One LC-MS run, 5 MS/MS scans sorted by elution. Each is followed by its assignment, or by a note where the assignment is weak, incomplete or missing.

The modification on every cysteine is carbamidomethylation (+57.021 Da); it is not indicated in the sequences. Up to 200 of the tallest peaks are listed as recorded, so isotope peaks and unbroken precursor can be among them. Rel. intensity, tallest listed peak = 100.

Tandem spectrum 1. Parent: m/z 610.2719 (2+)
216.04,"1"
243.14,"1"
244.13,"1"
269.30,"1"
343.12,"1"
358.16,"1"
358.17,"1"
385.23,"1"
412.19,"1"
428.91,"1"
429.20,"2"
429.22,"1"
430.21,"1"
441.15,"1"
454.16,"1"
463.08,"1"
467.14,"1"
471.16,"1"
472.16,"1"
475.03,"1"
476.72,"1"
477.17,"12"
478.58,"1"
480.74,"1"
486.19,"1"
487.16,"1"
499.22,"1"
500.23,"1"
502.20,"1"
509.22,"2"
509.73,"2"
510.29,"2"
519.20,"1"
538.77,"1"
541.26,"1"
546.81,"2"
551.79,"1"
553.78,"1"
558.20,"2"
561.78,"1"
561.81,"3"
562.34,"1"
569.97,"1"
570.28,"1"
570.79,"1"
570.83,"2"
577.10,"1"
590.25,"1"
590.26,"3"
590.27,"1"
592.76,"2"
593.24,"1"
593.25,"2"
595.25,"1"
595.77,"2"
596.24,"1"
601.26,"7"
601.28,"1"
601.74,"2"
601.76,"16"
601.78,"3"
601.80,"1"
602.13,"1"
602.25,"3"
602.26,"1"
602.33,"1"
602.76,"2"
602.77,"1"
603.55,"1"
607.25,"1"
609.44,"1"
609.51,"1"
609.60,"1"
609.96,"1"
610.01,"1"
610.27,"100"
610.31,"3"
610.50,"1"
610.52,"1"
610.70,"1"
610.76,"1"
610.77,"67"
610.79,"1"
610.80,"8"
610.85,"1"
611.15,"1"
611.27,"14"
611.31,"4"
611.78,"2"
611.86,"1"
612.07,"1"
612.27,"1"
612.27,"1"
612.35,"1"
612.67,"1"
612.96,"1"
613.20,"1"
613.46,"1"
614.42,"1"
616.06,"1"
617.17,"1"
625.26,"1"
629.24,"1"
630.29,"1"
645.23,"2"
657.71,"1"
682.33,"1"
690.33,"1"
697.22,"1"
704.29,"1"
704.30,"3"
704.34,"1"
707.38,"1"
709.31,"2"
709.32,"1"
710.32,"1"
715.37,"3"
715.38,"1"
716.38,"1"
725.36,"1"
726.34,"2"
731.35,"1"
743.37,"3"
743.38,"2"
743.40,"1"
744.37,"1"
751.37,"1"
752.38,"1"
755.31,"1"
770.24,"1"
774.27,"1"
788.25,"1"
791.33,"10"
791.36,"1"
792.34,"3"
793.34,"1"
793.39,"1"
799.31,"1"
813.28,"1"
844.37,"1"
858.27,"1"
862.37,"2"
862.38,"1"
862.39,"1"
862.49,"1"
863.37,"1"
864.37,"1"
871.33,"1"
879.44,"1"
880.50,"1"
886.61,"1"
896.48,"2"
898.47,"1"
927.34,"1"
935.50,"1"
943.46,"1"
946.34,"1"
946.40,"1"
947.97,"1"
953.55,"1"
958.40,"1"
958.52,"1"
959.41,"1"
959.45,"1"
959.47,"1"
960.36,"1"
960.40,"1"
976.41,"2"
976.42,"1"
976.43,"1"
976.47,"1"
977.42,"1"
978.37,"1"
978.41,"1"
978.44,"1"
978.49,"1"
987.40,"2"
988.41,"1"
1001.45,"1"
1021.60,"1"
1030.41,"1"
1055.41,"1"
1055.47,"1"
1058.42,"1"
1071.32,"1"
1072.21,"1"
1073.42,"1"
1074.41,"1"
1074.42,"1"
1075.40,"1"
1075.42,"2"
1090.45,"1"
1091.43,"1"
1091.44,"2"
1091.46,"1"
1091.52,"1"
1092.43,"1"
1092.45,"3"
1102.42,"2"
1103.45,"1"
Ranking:
1) KDNASNIY[+79.9663]SK [high, 99%]
Precursor mass error: +0.9 ppm | Backbone bonds with an ion: 8 of 9 | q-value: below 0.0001 | Precursor neutral mass: 1218.529 Da | Residues whose order the peaks leave open: Y8-S9
Interpreted peaks: 477.17 y3, 590.26 y4, 704.30 y5, 791.33 y6, 862.37 y7, 976.41 y8, 1091.44 y9, 244.13 b2, 358.17 b3, 429.20 b4, 630.29 b6, 743.37 b7, 1073.42 b9, 844.37 y7-H2O, 958.40 y8-H2O, 1074.41 y9-NH3, 412.19 b4-NH3, 499.22 b5-NH3, 612.27 b6-H2O, 725.36 b7-H2O, 726.34 b7-NH3, 1055.41 b9-H2O, 715.37 a7, 601.26 precursor-H2O²⁺, 601.76 precursor-NH3²⁺, 610.27 precursor²⁺, 471.16 internal-NIY[+79.9663], 558.20 internal-SNIY[+79.9663], 216.04 immonium Y(ph), 744.37 b7 isotope, 792.34 y6 isotope, 793.34 y6 2nd isotope

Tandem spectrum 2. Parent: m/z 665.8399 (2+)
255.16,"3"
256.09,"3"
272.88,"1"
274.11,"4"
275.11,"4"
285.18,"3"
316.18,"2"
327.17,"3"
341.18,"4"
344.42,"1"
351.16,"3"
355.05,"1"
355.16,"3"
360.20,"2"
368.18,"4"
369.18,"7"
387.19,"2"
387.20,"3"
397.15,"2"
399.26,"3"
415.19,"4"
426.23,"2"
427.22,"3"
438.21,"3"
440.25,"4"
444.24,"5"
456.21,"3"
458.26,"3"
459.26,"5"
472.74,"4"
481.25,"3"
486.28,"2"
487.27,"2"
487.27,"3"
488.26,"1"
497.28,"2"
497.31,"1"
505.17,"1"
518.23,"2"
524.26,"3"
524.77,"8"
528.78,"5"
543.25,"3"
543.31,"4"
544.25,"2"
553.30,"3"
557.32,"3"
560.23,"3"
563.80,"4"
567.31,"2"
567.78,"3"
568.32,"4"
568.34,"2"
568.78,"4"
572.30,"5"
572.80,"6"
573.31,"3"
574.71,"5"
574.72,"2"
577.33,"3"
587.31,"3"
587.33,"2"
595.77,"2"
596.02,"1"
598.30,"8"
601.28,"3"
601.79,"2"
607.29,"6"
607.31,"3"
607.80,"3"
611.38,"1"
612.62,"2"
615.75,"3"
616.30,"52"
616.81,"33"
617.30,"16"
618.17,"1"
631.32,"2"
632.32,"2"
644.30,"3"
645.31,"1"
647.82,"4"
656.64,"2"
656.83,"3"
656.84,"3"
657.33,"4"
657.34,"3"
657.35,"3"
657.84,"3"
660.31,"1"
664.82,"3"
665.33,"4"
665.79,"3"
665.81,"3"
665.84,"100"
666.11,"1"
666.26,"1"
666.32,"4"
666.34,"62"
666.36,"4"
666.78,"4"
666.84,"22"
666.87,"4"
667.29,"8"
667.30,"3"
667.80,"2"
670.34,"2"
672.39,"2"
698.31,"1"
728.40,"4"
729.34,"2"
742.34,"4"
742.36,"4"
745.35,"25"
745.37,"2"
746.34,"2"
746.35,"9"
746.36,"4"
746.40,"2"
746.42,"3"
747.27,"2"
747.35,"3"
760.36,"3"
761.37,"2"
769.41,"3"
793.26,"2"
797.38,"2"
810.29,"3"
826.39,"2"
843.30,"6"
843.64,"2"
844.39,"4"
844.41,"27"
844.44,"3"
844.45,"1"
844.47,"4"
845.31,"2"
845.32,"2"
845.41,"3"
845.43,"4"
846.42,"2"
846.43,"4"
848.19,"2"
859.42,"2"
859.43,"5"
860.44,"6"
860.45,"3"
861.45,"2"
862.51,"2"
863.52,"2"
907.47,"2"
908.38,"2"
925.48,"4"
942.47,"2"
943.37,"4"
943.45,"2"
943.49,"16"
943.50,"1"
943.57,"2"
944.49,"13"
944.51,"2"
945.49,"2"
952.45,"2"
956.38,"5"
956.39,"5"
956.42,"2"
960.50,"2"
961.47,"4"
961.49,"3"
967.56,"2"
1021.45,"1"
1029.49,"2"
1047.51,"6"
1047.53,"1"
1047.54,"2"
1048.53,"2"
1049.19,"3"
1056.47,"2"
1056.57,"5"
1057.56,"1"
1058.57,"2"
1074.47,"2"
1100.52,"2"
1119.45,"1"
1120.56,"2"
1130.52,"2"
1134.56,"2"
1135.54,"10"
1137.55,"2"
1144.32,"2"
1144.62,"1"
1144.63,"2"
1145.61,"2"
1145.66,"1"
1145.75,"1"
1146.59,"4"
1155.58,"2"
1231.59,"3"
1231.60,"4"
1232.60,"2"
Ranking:
1) VPSSTVEY[+79.9663]LKK [fairly high, 90%]
Precursor mass error: +5.3 ppm | Backbone bonds with an ion: 8 of 10 | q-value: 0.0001 | Precursor neutral mass: 1329.665 Da | Residues whose order the peaks leave open: S4-T5
Interpreted peaks: 631.32 y4, 760.36 y5, 859.43 y6, 1047.51 y8, 524.26 y8²⁺, 1134.56 y9, 567.78 y9²⁺, 1231.60 y10, 616.30 y10²⁺, 943.37 b8, 1056.47 b9, 742.36 y5-H2O, 942.47 y7-H2O, 943.45 y7-NH3, 1029.49 y8-H2O, 607.29 y10-H2O²⁺, 553.30 b6-H2O, 656.83 precursor-H2O²⁺, 657.33 precursor-NH3²⁺, 665.84 precursor²⁺, 601.28 internal-PSSTVE, 607.80 y10-H2O²⁺ isotope, 616.81 y10²⁺ isotope, 632.32 y4 isotope, 761.37 y5 isotope, 860.44 y6 isotope, 861.45 y6 2nd isotope, 1232.60 y10 isotope
Further peaks fit a co-eluting peptide: DASLVVTTSGDHK (2+), giving 387.19 b4, 644.30 y6, 745.35 y7, 844.41 y8, 943.49 y9, 1056.57 y10

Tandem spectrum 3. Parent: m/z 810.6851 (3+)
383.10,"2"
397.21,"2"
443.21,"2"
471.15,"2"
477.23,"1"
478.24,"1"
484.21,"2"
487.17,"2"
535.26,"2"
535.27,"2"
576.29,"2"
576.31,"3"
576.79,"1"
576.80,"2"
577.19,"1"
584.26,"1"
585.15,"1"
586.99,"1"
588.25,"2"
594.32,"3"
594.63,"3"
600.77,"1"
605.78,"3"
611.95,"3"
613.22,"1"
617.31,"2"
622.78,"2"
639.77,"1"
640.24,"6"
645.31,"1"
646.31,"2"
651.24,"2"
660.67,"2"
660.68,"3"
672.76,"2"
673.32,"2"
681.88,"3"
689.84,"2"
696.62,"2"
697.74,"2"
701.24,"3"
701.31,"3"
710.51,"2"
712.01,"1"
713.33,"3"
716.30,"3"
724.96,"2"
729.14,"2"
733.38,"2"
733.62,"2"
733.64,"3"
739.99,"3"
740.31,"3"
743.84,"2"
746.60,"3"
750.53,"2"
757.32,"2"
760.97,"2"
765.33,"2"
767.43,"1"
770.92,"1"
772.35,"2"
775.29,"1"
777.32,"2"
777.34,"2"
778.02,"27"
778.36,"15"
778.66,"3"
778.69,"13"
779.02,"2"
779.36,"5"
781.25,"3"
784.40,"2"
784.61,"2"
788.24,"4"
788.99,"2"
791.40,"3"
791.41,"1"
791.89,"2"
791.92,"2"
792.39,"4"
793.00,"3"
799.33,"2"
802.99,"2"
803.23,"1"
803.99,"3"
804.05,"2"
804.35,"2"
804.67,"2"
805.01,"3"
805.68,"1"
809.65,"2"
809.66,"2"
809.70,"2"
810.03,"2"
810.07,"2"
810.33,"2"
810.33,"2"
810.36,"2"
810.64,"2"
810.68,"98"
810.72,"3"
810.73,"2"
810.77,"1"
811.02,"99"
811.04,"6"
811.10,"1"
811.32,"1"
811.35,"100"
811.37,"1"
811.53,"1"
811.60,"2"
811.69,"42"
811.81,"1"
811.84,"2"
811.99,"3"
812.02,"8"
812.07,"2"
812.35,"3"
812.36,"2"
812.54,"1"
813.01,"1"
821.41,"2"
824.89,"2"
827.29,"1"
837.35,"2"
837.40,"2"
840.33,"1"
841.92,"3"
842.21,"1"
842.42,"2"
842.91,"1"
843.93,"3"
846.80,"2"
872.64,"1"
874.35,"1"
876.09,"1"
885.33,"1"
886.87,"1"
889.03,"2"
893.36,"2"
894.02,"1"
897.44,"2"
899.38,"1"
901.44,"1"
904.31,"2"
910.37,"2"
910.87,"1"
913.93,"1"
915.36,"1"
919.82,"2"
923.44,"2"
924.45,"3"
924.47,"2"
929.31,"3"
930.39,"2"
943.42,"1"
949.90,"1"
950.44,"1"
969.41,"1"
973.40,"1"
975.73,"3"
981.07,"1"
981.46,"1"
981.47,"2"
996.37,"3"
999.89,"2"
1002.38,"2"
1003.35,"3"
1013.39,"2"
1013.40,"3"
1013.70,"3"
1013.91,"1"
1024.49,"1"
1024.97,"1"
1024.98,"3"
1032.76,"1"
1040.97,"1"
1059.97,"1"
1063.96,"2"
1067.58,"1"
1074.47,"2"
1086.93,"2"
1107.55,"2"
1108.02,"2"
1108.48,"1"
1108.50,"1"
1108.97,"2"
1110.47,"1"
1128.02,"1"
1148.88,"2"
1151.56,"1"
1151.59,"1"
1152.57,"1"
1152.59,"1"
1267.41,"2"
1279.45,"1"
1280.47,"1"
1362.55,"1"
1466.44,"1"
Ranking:
1) S[+79.9663]QSSDYTGHVHPGTYTNTLER [low, 40%]
2) SQSSDY[+79.9663]TGHVHPGTYTNTLER [very low, 20%]
3) SQS[+79.9663]SDYTGHVHPGTYTNTLER [very low, 15%]
4) SQSS[+79.9663]DYTGHVHPGTYTNTLER [very low, 10%]
Precursor neutral mass: 2429.033 Da
Interpreted peaks (best match): 733.38 y6, 1151.59 y10, 576.29 y10²⁺, 791.40 y14²⁺, 841.92 y15²⁺, 923.44 y16²⁺, 1024.49 y18²⁺, 383.10 b3, 585.15 b5, 640.24 b11²⁺, 1063.96 b19²⁺, 487.17 b5-H3PO4, 840.33 b15-H2O²⁺, 778.02 precursor-H3PO4³⁺, 804.67 precursor-H2O³⁺, 810.68 precursor³⁺, 576.79 y10²⁺ isotope, 778.36 precursor-H3PO4³⁺ isotope, 778.69 precursor-H3PO4³⁺ 2nd isotope, 791.89 y14²⁺ isotope, 792.39 y14²⁺ 2nd isotope, 805.01 precursor-H2O³⁺ isotope, 842.42 y15²⁺ isotope, 842.91 y15²⁺ 2nd isotope, 1024.98 y18²⁺ isotope, 1152.59 y10 isotope

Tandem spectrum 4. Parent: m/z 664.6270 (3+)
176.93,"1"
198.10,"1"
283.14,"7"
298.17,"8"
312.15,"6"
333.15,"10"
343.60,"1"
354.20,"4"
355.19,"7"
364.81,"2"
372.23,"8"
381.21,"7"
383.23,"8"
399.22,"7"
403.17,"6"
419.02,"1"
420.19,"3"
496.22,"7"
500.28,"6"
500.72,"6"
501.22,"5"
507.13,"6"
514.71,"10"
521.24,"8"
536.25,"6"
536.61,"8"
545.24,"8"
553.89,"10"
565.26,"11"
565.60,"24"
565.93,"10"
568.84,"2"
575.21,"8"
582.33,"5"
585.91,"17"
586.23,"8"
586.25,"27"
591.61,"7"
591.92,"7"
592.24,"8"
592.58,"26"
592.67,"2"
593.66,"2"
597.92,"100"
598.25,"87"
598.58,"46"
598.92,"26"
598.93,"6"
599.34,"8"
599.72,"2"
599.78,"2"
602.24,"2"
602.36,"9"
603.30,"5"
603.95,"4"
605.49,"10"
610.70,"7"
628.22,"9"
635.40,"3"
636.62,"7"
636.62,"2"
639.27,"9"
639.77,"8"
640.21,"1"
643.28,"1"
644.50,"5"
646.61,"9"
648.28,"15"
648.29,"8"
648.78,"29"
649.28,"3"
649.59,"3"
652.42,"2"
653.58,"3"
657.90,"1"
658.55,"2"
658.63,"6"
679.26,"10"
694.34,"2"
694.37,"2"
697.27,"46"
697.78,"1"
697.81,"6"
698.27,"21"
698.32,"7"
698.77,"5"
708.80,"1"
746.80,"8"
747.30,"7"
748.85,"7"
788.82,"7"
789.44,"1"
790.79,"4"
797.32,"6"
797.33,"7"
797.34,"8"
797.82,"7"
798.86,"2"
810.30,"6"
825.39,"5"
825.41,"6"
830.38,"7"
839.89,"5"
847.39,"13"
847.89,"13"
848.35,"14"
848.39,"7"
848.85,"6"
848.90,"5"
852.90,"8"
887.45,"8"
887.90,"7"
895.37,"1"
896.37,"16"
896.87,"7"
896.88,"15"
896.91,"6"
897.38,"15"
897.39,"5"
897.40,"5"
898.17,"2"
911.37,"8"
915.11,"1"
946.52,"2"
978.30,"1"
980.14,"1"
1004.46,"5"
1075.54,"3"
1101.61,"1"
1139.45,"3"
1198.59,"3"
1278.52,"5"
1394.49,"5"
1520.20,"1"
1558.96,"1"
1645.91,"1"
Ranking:
1) SLPTTVPES[+79.9663]PNY[+79.9663]RNTR [medium, 80%]
2) SLPTTVPES[+79.9663]PNYRNT[+79.9663]R [very low, 10%]
Precursor neutral mass: 1990.859 Da
Interpreted peaks (best match): 500.72 y7²⁺, 697.27 y10²⁺, 746.80 y11²⁺, 797.33 y12²⁺, 896.37 y14²⁺, 597.92 y14³⁺, 399.22 b4, 599.34 b6, 575.21 y8-H2O²⁺, 648.28 y10-H3PO4²⁺, 697.81 y11-H3PO4²⁺, 798.86 y13-H3PO4²⁺, 847.39 y14-H3PO4²⁺, 381.21 b4-H2O, 658.63 precursor-H2O³⁺, 628.22 internal-NY[+79.9663]RN, 501.22 y7²⁺ isotope, 598.25 y14³⁺ isotope, 598.58 y14³⁺ 2nd isotope, 598.92 y14³⁺ 3rd isotope, 747.30 y11²⁺ isotope, 797.82 y12²⁺ isotope, 847.89 y14-H3PO4²⁺ isotope, 848.39 y14-H3PO4²⁺ 2nd isotope, 848.90 y14-H3PO4²⁺ 3rd isotope, 896.87 y14²⁺ isotope, 896.88 y14²⁺ isotope, 897.38 y14²⁺ 2nd isotope

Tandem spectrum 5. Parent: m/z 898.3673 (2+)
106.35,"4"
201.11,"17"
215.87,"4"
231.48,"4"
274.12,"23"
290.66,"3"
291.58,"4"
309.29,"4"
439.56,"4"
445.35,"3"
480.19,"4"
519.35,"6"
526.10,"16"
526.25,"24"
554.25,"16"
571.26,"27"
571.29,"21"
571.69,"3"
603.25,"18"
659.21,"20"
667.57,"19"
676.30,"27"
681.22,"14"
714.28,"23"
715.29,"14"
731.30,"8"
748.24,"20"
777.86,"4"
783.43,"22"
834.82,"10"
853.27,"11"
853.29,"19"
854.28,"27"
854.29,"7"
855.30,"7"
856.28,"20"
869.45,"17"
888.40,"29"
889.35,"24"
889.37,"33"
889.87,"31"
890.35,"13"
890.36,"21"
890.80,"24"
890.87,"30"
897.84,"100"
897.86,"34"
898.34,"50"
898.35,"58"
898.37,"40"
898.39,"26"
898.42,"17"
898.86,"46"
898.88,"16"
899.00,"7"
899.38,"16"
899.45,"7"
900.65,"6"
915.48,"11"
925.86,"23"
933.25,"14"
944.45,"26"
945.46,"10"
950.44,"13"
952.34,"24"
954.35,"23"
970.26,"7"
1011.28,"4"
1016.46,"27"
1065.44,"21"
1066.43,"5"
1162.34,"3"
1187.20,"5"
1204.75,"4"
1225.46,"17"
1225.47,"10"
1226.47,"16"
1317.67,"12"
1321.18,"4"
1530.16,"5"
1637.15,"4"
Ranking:
1) QDVDLCLVSSCEY[+79.9663]K [fairly high, 90%]
Precursor mass error: -0.3 ppm | Backbone bonds with an ion: 4 of 13 | Precursor neutral mass: 1794.720 Da | Residues whose order the peaks leave open: Q1-L5, S9-K14
Interpreted peaks: 853.29 y6, 952.34 y7, 1065.44 y8, 1225.46 y9, 571.26 b5, 731.30 b6, 748.24 y5-H2O, 554.25 b5-NH3, 714.28 b6-NH3, 889.35 precursor-H2O²⁺, 715.29 b6-NH3 isotope, 854.29 y6 isotope, 855.30 y6 2nd isotope

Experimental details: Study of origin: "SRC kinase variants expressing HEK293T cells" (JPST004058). The biological source of the sample is Homo sapiens. Conditions of this sample: strain: HEK293T; material: cell lysate; extract: TiO2 phosphopeptide enrichment. Digestion enzyme: trypsin.